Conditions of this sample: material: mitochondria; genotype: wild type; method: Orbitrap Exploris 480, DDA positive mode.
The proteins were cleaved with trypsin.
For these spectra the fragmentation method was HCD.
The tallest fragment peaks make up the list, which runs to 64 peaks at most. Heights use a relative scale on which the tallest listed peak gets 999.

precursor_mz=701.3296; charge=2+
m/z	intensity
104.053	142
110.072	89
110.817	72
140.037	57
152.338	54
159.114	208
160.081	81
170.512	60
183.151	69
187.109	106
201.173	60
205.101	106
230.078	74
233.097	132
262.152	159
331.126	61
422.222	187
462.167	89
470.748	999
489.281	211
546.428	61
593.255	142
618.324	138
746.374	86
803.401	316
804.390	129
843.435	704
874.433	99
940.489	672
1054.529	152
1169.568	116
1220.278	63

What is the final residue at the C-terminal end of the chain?
R = arginine.

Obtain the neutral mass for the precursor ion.
1400.645 Da; that is (m/z − 1.00728) times 2.

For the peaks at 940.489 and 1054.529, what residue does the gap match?
The peaks are 114.040 apart, matching asparagine (N) with residue mass 114.043.

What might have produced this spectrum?
MTDNPPQEGLSGR - 99%

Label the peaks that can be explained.
Imm-M = 104.053 | a2 = 205.101 | internal DN = 230.078 | b2 = 233.097 | internal TDN = 331.126 | y8(2+) = 422.222 | b4 = 462.167 | y9(2+) = 470.748 | y5 = 489.281 | y6 = 618.324 | y8 = 843.435 | y9 = 940.489 | y10 = 1054.529 | y11 = 1169.568

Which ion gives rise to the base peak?
m/z: 470.748 | Ion: y9(2+) | Description: the last 9 residues (PPQEGLSGR), charge 2+

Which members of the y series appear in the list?
y5, y6, y8, y9, y10 and y11.